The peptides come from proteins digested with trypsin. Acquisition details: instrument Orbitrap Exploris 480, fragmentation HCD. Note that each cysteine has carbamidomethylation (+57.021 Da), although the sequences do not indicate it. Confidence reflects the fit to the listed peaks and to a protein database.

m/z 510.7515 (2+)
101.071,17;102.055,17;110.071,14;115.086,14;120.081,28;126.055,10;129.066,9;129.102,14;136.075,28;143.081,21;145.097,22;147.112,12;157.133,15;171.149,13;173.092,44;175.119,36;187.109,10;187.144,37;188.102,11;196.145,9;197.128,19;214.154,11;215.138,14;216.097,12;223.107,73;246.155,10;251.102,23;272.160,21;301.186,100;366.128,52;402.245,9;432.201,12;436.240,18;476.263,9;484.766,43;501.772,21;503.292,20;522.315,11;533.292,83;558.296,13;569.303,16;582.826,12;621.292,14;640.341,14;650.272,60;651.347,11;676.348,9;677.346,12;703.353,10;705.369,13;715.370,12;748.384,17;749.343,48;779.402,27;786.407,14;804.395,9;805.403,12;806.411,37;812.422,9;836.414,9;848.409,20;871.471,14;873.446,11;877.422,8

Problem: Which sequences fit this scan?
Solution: TAVVSMPCR
P(correct): 0.99

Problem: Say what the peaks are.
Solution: y1 at 175.119; y3 at 432.201; y5 at 650.272; y6 at 749.343; y7 at 848.409; b2 at 173.092; b3 at 272.160; a2 at 145.097

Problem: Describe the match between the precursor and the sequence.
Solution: That is an error of -0.8 ppm, since the calculated m/z is 510.7519.